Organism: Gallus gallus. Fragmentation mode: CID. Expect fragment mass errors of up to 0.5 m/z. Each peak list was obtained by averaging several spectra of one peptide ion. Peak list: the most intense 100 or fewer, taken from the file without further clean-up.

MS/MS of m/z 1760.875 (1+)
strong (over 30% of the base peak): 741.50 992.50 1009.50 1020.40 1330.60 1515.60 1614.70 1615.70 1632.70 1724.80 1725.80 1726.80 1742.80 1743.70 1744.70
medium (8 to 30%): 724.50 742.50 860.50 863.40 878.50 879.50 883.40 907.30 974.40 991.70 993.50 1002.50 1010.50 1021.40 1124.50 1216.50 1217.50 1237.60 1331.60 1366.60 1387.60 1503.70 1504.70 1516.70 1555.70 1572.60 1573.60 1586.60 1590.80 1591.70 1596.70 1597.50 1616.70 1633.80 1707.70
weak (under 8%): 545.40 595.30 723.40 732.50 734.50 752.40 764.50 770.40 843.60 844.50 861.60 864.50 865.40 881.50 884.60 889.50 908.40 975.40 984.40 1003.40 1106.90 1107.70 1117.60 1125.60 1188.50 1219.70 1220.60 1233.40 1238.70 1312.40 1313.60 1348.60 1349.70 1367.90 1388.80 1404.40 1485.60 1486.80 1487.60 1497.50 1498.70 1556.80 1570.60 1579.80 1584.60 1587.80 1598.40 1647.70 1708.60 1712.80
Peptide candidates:
1) IGSHEIDMHPVNGQVK	near certain, 99%
PTMs: none | Molecular formula: C75H121N23O24S | Calculated monoisotopic mass: 1759.8676 Da | Explained intensity: 53% | Bonds covered: 13 of 15 | Protein: Vitellogenin-2 (VTG2, P02845) | Protein positions: 1638-1653 | Organism: Gallus gallus
Peaks accounted for: y7 741.50; y7 isotope 742.50; b8-H2O 865.40; y8 878.50; y8 isotope 879.50; b8 883.40; b8 isotope 884.60; a9 or y9-NH3 992.50; b9-H2O 1002.50; b9-H2O isotope 1003.40; y9 1009.50; y9 isotope 1010.50; b9 1020.40; b9 isotope 1021.40; y10 1124.50; y10 isotope 1125.60; b11 1216.50; b11 isotope 1217.50; y11 1237.60; y11 isotope 1238.70; b12 1330.60; b12 isotope 1331.60; y12 1366.60; b13 1387.60; y13 1503.70; y13 isotope 1504.70; b14 1515.60; b14 isotope 1516.70; y14 1590.80; y14 isotope 1591.70; b15-H2O 1596.70; b15 1614.70; b15 isotope 1615.70; precursor-H2O 1742.80